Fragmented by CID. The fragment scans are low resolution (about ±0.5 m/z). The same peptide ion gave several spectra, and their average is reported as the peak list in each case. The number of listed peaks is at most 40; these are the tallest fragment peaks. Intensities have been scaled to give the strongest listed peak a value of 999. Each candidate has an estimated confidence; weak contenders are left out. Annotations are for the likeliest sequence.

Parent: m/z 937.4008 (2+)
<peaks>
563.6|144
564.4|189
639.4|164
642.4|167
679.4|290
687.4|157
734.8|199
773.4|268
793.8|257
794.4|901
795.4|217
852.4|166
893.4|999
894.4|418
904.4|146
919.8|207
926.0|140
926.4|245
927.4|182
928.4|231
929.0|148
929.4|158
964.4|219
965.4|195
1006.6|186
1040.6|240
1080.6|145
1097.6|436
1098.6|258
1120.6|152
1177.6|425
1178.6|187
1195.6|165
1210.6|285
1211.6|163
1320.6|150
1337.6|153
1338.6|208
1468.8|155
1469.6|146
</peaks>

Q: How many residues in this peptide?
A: Residue count: 16.

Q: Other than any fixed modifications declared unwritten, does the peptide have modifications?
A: Yes. To report: carbamidomethylation on C5.

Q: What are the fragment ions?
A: y5 at 564.4, y6 +D at 679.4, y7 +D at 794.4, y8 +V at 893.4, y9 +I at 1006.6, y10 +N at 1120.6, y11 +G at 1177.6, y12 +C(cam) at 1337.6, y13 +M at 1468.8, y13++ at 734.8, b9 at 1080.6, b10 +D at 1195.6, y12-NH3 at 1320.6, b8-NH3 at 964.4, p-H2O++ at 928.4, y7 M+1 at 795.4, y8 M+1 at 894.4

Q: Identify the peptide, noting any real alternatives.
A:
1. YLEMC(cam)GNIVDDDSSQK (confidence 99%)

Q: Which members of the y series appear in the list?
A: y5, y6, y7, y8, y9, y10, y11, y12 and y13.